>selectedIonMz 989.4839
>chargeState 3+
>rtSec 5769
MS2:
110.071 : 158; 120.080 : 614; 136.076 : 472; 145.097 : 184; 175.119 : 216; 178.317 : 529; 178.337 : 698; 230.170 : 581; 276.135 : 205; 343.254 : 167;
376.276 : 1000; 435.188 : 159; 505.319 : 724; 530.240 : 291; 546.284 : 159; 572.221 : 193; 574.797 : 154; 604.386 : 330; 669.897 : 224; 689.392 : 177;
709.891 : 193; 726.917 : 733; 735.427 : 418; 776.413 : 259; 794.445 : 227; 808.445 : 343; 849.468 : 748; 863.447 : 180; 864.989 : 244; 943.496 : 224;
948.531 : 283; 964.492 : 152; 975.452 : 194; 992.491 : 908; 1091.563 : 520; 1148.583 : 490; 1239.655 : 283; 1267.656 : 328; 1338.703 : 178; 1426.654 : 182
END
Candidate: [+229.1629]-IMQSSSEVGYDAMAGDFVNMVEK[+229.1629]
Estimated confidence: 0.99
Modifications: a TMT 6/10/11-plex tag on the N-terminus and a TMT 6/10/11-plex tag on K23 | Chemical formula: C122[13C]8H206N28[15N]2O42S3 | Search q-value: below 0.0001 | Protein: 60 kDa heat shock protein, mitochondrial (HSPD1, P10809) | Species: Homo sapiens
Peak annotations: y1 = 376.276, b7 = 992.491, y5 = 849.468, y2 = 505.319, imm. F = 120.080, cleaved tag = 230.170, b8 = 1091.563, b9 = 1148.583, imm. Y = 136.076, y4 = 735.427, y3 = 604.386, y9 = 1267.656, y6 = 948.531, b5 = 776.413, b11 = 1426.654, b6 = 863.447, y10 = 1338.703, b4 = 689.392, b1 = 343.254, int(VGYD) = 435.188, a7 = 964.492

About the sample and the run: This sample is of Homo sapiens origin. Sample details: material: cultured cells. Proteins were subjected to digestion with trypsin. Fragmentation by HCD; spectra measured on Orbitrap Fusion Lumos.